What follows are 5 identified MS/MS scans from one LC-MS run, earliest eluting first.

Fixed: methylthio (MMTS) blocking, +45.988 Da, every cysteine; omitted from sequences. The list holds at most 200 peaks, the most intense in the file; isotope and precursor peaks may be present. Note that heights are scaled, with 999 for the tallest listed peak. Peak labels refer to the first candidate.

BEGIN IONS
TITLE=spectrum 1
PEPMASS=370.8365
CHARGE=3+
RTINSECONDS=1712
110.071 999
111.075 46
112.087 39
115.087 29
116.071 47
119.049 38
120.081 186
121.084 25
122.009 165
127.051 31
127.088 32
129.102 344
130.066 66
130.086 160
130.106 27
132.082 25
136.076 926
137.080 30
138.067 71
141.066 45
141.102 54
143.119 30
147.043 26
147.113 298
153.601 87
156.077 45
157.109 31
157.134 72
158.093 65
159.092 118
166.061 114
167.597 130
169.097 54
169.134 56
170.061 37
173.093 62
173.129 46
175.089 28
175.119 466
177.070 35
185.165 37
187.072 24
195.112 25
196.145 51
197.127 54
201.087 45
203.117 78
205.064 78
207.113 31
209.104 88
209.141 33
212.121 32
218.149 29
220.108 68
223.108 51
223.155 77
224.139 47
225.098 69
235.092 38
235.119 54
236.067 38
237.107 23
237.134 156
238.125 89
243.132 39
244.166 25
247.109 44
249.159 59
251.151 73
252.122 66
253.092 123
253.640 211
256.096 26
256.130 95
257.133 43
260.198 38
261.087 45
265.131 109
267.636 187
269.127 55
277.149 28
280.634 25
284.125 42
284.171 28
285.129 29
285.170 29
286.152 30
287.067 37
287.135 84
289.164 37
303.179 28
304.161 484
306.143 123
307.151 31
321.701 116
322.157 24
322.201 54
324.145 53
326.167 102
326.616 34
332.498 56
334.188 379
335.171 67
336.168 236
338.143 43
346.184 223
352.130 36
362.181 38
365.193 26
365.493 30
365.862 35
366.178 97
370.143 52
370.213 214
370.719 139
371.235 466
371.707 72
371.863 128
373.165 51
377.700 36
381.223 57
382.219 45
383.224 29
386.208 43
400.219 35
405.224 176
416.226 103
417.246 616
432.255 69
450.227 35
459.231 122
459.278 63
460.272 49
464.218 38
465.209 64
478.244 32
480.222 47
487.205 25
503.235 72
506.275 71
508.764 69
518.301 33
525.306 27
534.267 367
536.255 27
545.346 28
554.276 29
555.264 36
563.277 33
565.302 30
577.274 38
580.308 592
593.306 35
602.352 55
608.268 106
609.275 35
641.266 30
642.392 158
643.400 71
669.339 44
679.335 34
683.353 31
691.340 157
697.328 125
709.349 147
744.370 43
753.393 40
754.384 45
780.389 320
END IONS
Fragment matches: 110.071 Imm-H, 111.075 Imm-H iso1, 112.087 Imm-R-NH3, 127.051 b2(2+), 157.109 y1-H2O, 158.093 y1-NH3, 175.119 y1, 225.098 a2, 252.122 b4(2+), 253.092 b2, 289.164 y2, 346.184 y3, 366.178 b3, 373.165 y6(2+), 503.235 b4, 608.268 y5, 609.275 y5 iso1
Sequences that fit:
1. DHIHCLGNR (0.95)
Precursor mass error: +1.6 ppm
Bonds covered: 6 of 8
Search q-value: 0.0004
Protein's organism: Rattus norvegicus
Stretches of unproven order: D1-H2, C5-L6

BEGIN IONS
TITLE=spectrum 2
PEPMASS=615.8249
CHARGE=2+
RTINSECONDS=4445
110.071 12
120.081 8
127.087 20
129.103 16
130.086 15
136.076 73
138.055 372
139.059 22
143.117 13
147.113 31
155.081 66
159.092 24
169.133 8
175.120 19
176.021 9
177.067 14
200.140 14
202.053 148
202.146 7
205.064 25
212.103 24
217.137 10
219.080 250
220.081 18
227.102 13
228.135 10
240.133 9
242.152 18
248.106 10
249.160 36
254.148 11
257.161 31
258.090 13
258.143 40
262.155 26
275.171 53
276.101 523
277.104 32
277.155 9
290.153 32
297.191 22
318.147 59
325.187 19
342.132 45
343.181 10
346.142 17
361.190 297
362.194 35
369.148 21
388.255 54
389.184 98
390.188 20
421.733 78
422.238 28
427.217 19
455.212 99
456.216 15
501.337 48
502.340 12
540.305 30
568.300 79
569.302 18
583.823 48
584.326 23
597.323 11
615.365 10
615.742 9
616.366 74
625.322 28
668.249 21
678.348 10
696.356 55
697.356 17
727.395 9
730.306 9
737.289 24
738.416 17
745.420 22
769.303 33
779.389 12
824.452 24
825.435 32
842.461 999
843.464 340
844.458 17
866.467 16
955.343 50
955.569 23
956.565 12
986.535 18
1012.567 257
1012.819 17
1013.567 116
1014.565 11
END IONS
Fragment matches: 129.103 y1-H2O, 130.086 y1-NH3, 147.113 y1, 155.081 b2-CH4SO, 205.064 int(M[+15.9949]G), 212.103 b3-CH4SO, 219.080 b2, 220.081 b2 iso1, 227.102 int(PE), 242.152 int(IQ), 248.106 a3, 257.161 y2-H2O, 258.090 b3-H2O, 258.143 y2-NH3, 275.171 y2, 276.101 b3, 277.104 b3 iso1, 318.147 int(M[+15.9949]GL), 325.187 b4-CH4SO, 342.132 int(PED), 361.190 a4, 362.194 a4 iso1, 388.255 y3, 389.184 b4, 390.188 b4 iso1, 421.733 y7(2+), 422.238 b5-CH4SO, 455.212 int(LPED), 456.216 int(LPED) iso1, 501.337 y4, 502.340 y4 iso1, 568.300 int(PEDLI), 569.302 int(PEDLI) iso1, 583.823 precursor-CH4SO(2+), 584.326 precursor-CH4SO(2+) iso1, 696.356 int(PEDLIQ), 697.356 int(PEDLIQ) iso1, 727.395 y6-H2O, 730.306 b7, 779.389 b8-CH4SO, 824.452 y7-H2O, 825.435 y7-NH3, 842.461 y7, 843.464 y7 iso1, 1012.567 y9, 1013.567 y9 iso1, 1014.565 y9 iso2
Sequences that fit:
1. AM[+15.9949]GLPEDLIQK (0.99)
Precursor mass error: +2.2 ppm
Bonds covered: 7 of 10
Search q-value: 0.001
Protein's organism: Rattus norvegicus
Stretches of unproven order: A1-M2, P5-D7

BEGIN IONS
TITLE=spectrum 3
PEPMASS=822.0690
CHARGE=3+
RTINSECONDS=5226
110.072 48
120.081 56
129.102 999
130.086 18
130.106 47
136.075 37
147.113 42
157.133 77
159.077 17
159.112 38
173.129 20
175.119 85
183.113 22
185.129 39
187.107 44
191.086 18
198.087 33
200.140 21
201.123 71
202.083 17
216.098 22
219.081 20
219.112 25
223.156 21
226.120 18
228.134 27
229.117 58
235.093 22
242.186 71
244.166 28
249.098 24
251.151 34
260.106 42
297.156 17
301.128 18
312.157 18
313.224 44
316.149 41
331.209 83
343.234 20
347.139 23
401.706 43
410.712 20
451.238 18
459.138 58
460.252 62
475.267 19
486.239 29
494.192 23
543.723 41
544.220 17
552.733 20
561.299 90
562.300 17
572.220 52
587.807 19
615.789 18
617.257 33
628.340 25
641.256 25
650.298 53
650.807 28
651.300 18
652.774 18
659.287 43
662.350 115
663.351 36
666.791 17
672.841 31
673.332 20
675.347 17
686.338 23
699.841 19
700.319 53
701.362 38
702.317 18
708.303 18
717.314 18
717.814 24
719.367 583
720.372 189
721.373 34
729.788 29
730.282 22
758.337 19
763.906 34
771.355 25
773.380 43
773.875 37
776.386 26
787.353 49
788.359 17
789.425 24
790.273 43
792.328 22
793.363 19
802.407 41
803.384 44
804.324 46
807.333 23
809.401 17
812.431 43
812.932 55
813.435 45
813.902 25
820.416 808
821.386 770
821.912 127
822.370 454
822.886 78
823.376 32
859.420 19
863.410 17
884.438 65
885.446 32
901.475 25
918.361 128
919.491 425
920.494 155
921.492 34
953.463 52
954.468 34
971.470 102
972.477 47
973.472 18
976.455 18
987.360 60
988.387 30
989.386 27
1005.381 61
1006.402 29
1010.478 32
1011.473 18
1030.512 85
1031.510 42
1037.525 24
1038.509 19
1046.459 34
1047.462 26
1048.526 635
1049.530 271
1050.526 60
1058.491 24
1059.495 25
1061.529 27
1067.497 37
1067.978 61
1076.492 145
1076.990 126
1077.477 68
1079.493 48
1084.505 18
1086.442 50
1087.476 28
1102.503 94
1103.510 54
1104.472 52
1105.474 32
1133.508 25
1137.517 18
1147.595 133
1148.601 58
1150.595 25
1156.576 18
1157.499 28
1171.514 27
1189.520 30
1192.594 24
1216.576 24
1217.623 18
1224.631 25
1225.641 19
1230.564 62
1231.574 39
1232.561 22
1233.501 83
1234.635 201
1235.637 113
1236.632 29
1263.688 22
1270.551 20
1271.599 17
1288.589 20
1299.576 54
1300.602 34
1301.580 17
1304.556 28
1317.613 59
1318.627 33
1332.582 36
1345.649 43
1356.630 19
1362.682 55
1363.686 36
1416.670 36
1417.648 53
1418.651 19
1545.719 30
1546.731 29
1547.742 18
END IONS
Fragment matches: 157.133 a2, 159.077 int(TG), 159.112 int(SV-CO), 173.129 int(LS-CO), 175.119 y1, 183.113 int(LS-H2O), 185.129 b2, 187.107 int(SV), 191.086 int(SM-CO), 198.087 int(QS-H2O), 201.123 int(LS), 216.098 int(QS), 219.081 int(SM), 229.117 int(DL), 242.186 int(LK), 260.106 int(MQ), 313.224 b3, 316.149 int(DLS), 331.209 y3, 347.139 int(SMQ), 401.706 y8-H2O(2+), 410.712 y8(2+), 451.238 y9-H2O(2+), 459.138 int(PPCD), 460.252 y4, 486.239 b9(2+), 561.299 y5, 562.300 y5 iso1, 572.220 int(PPCDL), 615.789 b11(2+), 650.298 b12-H2O(2+), 662.350 y6, 663.351 y6 iso1, 672.841 y13-H2O(2+), 673.332 y13-NH3(2+), 700.319 b13-NH3(2+), 701.362 y7-H2O, 719.367 y7, 720.372 y7 iso1, 721.373 y7 iso2, 771.355 b7, 802.407 y8-H2O, 803.384 y8-NH3, 820.416 y8, 884.438 b8, 885.446 b8 iso1, 901.475 y9-H2O, 919.491 y9, 920.494 y9 iso1, 921.492 y9 iso2, 953.463 b9-H2O, 954.468 b9-H2O iso1, 971.470 b9, 972.477 b9 iso1, 973.472 b9 iso2, 1030.512 y10-H2O, 1031.510 y10-H2O iso1, 1048.526 y10, 1049.530 y10 iso1, 1050.526 y10 iso2, 1058.491 b20-H2O(2+), 1067.497 b20(2+), 1067.978 y20-NH3(2+), 1076.492 y20(2+), 1076.990 y20(2+) iso1, 1084.505 b10-H2O, 1102.503 b10, 1103.510 b10 iso1, 1147.595 y11, 1148.601 y11 iso1, 1230.564 b11, 1231.574 b11 iso1, 1234.635 y12, 1235.637 y12 iso1, 1236.632 y12 iso2, 1317.613 b12, 1318.627 b12 iso1, 1345.649 y13-NH3, 1362.682 y13, 1363.686 y13 iso1, 1416.670 b13, 1545.719 b14, 1546.731 b14 iso1, 1547.742 b14 iso2
Sequences that fit:
1. ALKPPCDLSMQSVEVTGTTEGVR (0.99)
Precursor mass error: +1.8 ppm
Bonds covered: 17 of 22
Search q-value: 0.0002
Protein's organism: Rattus norvegicus
Stretches of unproven order: A1-L2, P4-D7, G21-V22

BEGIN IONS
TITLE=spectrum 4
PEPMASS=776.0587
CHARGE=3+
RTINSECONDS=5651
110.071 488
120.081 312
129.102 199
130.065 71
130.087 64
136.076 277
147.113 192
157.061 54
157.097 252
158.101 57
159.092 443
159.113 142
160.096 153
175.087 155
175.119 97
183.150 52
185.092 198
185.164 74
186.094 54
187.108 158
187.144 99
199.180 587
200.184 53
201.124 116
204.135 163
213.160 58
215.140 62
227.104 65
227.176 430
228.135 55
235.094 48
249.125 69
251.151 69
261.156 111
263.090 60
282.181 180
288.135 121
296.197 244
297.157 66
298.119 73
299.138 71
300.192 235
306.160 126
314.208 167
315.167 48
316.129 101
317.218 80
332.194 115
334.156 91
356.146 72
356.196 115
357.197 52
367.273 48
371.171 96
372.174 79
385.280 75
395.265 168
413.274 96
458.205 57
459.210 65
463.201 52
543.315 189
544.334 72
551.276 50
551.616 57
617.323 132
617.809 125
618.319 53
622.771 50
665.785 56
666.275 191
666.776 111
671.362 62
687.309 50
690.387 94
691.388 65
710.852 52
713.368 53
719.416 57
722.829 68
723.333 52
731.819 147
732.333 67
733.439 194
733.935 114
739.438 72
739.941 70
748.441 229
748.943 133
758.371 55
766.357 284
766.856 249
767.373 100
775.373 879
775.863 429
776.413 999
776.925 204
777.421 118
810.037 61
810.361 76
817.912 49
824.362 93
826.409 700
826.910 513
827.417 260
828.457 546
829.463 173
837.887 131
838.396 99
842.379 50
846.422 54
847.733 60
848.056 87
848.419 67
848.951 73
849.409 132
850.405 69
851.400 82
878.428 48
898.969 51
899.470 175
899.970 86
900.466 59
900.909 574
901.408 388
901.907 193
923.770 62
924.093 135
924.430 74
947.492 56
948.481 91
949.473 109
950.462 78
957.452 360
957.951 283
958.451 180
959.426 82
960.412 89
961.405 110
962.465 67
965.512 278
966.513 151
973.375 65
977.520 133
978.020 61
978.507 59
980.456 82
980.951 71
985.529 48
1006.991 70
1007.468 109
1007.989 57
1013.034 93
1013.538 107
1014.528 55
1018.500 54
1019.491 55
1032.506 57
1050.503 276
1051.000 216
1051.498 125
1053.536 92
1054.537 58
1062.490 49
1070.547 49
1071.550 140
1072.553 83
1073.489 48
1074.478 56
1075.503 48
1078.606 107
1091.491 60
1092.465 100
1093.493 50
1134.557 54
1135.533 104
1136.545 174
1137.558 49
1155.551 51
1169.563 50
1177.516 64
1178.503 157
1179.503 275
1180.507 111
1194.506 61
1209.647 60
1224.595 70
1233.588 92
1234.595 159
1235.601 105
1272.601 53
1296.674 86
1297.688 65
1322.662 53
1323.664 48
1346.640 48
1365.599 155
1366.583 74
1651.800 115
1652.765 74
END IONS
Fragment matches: 110.071 Imm-H, 129.102 y1-H2O, 130.087 y1-NH3, 147.113 y1, 199.180 a2, 200.184 a2 iso1, 227.176 b2, 261.156 y2, 282.181 int(LSV-H2O), 296.197 b3-H2O, 300.192 int(LSV), 314.208 b3, 315.167 y3-NH3, 332.194 y3, 356.146 int(PEE), 385.280 a4, 395.265 b4-H2O, 413.274 b4, 459.210 int(VLCP), 713.368 y13(2+), 826.409 y15(2+), 826.910 y15(2+) iso1, 827.417 y15(2+) iso2, 828.457 y8, 829.463 y8 iso1, 900.909 y16(2+), 901.408 y16(2+) iso1, 901.907 y16(2+) iso2, 948.481 y9-NH3, 957.452 y17(2+), 957.951 y17(2+) iso1, 958.451 y17(2+) iso2, 965.512 y9, 966.513 y9 iso1, 1006.991 y18(2+), 1050.503 y19(2+), 1051.000 y19(2+) iso1, 1051.498 y19(2+) iso2, 1078.606 y10, 1209.647 y11, 1296.674 y12, 1297.688 y12 iso1, 1651.800 y15
Sequences that fit:
1. LLSVLCPEESMIHPSAQIANK (0.99)
Precursor mass error: +0.5 ppm
Bonds covered: 14 of 20
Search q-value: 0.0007
Protein's organism: Rattus norvegicus
Stretches of unproven order: P7-E8, P14-I18

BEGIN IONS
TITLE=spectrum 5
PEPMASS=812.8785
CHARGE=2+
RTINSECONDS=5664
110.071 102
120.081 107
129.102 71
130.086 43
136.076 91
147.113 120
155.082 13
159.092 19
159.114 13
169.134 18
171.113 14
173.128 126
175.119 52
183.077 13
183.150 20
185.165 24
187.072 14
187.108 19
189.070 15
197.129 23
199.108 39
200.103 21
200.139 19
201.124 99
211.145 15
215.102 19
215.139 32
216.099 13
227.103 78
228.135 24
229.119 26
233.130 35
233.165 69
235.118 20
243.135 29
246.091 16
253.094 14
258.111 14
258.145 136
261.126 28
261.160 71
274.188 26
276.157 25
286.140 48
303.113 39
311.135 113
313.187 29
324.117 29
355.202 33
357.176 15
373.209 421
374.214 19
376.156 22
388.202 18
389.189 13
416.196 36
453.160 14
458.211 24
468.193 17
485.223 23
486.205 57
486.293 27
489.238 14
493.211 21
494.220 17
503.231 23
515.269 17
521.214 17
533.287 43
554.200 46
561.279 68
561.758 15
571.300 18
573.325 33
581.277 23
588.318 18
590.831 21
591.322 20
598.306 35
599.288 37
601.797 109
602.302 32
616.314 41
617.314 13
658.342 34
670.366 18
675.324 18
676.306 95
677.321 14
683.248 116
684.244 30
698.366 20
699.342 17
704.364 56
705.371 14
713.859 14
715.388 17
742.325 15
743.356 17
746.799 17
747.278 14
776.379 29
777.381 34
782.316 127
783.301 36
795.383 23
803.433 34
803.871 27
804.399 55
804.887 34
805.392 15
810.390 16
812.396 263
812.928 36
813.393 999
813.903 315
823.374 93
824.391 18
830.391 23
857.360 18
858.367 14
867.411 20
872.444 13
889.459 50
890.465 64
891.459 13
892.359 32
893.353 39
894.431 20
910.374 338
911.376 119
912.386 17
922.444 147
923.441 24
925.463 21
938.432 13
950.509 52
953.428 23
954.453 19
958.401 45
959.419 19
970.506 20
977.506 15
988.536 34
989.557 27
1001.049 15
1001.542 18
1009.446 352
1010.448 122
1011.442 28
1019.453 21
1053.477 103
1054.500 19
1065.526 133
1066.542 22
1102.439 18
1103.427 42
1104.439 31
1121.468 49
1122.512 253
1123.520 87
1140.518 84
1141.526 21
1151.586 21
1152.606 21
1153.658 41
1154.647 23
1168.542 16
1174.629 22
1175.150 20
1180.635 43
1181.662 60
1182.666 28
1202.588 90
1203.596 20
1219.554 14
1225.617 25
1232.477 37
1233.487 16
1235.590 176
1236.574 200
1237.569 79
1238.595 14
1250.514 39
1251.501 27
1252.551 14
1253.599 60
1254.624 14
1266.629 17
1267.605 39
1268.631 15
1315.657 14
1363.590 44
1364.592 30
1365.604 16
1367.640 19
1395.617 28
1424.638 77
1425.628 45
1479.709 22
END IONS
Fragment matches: 173.128 a2, 175.119 y1, 201.124 b2, 258.145 b3, 303.113 int(GMN), 324.117 y2, 389.189 b4, 416.196 int(LGMN), 453.160 y3, 485.223 b5-H2O, 486.205 b5-NH3, 503.231 b5, 554.200 y4, 588.318 a6, 598.306 b6-H2O, 599.288 b6-NH3, 616.314 b6, 617.314 b6 iso1, 683.248 y5, 698.366 b7-NH3, 715.388 b7, 782.316 y6, 803.871 precursor-H2O(2+), 892.359 y7-H2O, 893.353 y7-NH3, 910.374 y7, 911.376 y7 iso1, 912.386 y7 iso2, 1009.446 y8, 1010.448 y8 iso1, 1219.554 y10-NH3, 1236.574 y10, 1237.569 y10 iso1, 1424.638 y12
Sequences that fit:
1. SLGMNLVQVETECR (0.99)
Precursor mass error: +0.3 ppm
Bonds covered: 12 of 13
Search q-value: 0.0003
Protein's organism: Rattus norvegicus
Stretches of unproven order: S1-L2
Likely co-fragmented peptide: DLGADYVLTEEELR (2+, m/z 811.90): 229.119 b2, 286.140 b3, 357.176 b4, 776.379 y6, 889.459 y7, 988.536 y8, 1266.629 y10

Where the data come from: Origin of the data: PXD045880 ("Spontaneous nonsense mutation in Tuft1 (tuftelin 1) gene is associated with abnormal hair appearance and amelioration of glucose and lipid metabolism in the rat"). Organism of origin: Rattus norvegicus. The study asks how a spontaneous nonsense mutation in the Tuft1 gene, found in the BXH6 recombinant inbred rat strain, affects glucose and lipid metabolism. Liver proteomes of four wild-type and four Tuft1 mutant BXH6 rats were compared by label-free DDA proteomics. Recorded for this sample: strain: BXH6 recombinant inbred; material: liver; genotype: wild type. Digestion: trypsin. The spectra come from Orbitrap Exploris 480, and fragmentation was by HCD.